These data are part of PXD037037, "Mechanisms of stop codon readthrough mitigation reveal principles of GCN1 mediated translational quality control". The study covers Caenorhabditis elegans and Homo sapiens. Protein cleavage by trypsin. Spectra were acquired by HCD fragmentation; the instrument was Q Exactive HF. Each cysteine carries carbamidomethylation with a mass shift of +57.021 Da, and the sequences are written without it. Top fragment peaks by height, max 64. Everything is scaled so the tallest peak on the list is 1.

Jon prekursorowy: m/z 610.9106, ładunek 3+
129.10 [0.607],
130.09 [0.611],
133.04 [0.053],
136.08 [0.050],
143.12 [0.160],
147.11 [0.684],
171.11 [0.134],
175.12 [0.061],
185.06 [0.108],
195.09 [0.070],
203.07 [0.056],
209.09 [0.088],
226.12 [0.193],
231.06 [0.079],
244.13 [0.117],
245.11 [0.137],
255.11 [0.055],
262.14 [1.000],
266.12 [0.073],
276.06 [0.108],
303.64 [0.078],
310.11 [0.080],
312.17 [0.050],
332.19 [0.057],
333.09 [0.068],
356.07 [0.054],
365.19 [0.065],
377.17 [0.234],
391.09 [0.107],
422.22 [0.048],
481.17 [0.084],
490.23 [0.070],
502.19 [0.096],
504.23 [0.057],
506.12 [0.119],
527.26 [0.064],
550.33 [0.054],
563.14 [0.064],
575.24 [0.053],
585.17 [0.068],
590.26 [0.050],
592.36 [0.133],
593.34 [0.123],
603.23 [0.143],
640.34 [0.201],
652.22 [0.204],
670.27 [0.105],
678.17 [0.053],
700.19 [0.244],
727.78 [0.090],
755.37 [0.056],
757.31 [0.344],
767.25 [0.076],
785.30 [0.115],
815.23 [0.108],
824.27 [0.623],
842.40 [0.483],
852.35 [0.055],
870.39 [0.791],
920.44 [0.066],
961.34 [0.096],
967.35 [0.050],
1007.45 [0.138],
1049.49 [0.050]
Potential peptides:
1. DDDRTPGLHGDCDDDK (very strong, 99%)
Molecular formula: C70H107N23O33S
Matched intensity: 77%
Cleavages seen: 12 of 15
Organism: Homo sapiens
Order taken from the database: D3-R4, P6-G7
Identified fragments: 147.11 y(1), 262.14 y(2), 377.17 y(3), 652.22 y(5), 767.25 y(6), 824.27 y(7), 961.34 y(8), 481.17 y(8)^2+, 231.06 b(2), 502.19 b(4), 603.23 b(5), 757.31 b(7), 870.39 b(8), 1007.45 b(9), 504.23 b(9)^2+, 590.26 b(11)^2+, 670.27 b(12)^2+, 727.78 b(13)^2+, 785.30 b(14)^2+, 129.10 y(1)-18, 130.09 y(1)-17, 244.13 y(2)-18, 245.11 y(2)-17, 203.07 a(2), 575.24 a(5), 842.40 a(8), 143.12 int(GL-28), 171.11 int(GL), 195.09 int(HG), 276.06 int(DC), 310.11 int(HGD), 333.09 int(GDC), 365.19 int(GLHG), 391.09 int(DCD), 506.12 int(DCDD), 133.04 immonium C(cam)